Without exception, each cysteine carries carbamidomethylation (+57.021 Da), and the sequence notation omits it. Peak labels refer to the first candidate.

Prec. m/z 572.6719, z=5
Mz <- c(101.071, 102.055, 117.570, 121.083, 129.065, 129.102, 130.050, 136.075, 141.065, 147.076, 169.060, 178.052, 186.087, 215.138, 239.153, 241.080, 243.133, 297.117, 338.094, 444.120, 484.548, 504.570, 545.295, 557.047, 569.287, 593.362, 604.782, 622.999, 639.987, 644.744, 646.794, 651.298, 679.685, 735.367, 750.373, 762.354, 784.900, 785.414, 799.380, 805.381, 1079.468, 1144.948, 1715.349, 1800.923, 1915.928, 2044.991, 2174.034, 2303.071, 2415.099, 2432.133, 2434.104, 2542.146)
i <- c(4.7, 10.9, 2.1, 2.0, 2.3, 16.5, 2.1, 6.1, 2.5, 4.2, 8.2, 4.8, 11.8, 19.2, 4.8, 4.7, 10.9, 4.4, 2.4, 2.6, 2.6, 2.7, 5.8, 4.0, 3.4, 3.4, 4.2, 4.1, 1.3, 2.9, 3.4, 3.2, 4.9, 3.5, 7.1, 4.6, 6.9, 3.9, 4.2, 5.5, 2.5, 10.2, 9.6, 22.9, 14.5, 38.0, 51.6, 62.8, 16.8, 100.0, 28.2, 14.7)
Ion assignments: y15 at 1800.92 | y17 at 2044.99 | y18 at 2174.03 | y19 at 2303.07 | y20 at 2432.13 | b2 at 243.13 | y20-NH3 at 2415.10 | y21-H2O at 2542.15 | b21-H2O at 2434.10 | a2 at 215.14 | GQ internal at 186.09 | imm Q at 101.07 | imm E at 102.06 | imm Y at 136.08
Proposed peptide: LEGQEEEEDNRDSSMKLSFRARAY-[-0.9840]
Posterior probability: 90%
Modified residues: amidation on the C-terminus
Molecular formula: C118H187N37O44S
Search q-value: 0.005
Taxon: Homo sapiens
Observed mass: 2858.323 Da

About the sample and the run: Organisms in this study: Homo sapiens and Mus musculus. Digestion: none; peptides measured without protease treatment. Analysis was carried out on Q Exactive.